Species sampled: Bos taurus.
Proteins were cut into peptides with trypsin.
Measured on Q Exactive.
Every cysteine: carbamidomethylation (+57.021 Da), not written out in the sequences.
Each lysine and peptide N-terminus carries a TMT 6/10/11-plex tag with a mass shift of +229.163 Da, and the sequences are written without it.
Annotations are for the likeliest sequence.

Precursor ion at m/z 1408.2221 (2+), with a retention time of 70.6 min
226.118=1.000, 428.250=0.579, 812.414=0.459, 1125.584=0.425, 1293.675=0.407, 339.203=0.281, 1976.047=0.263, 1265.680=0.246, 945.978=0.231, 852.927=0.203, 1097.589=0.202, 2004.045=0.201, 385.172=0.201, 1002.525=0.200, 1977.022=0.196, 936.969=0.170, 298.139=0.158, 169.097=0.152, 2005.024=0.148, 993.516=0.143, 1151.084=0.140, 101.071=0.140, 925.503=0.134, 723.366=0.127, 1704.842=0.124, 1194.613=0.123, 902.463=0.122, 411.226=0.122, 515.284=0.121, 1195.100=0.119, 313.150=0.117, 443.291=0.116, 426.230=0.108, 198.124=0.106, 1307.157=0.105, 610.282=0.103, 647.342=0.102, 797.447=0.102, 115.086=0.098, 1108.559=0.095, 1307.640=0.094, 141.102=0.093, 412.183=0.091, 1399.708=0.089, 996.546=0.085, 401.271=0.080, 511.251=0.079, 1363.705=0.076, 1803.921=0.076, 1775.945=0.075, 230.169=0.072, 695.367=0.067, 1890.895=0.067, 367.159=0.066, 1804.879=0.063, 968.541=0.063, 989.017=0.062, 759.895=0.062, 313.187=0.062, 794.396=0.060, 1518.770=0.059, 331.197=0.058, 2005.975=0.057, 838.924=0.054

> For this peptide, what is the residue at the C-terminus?
Alanine [A].

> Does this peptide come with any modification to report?
Nope.

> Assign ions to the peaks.
331.197 -> y3 | 428.250 -> y4 | 515.284 -> y5 | 812.414 -> y8 | 443.291 -> b2 | 797.447 -> b5 | 925.503 -> b7 | 996.546 -> b8 | 1125.584 -> b9 | 1293.675 -> b11 | 1518.770 -> b13 | 759.895 -> b13++ | 1704.842 -> b15 | 852.927 -> b15++ | 1803.921 -> b16 | 902.463 -> b16++ | 945.978 -> b17++ | 2004.045 -> b18 | 1002.525 -> b18++ | 1151.084 -> b21++ | 1194.613 -> b22++ | 1307.157 -> b24++ | 1363.705 -> b25++ | 313.187 -> y3-H2O | 411.226 -> y4-NH3 | 794.396 -> y8-H2O | 1108.559 -> b9-NH3 | 936.969 -> b17-H2O++ | 993.516 -> b18-H2O++ | 968.541 -> a8 | 1097.589 -> a9 | 1265.680 -> a11 | 1976.047 -> a18 | 1399.708 -> precursor-NH3++ | 141.102 -> int. PA-CO | 169.097 -> int. PA | 198.124 -> int. PQ-CO | 226.118 -> int. PQ | 298.139 -> int. AEP | 313.150 -> int. SPQ | 339.203 -> int. PQL | 385.172 -> int. PAES | 412.183 -> int. PQGE | 511.251 -> int. PQGEV | 610.282 -> int. PAESPQ | 101.071 -> imm Q | 230.169 -> cleaved tag

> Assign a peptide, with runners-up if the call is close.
{"GRPQEAGAEPAPQGEVSLPAESPQLA": "99%"}

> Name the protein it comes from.
Kininogen (Q9TSH5), residues 10 to 35; number of other genes with the same peptide: 1.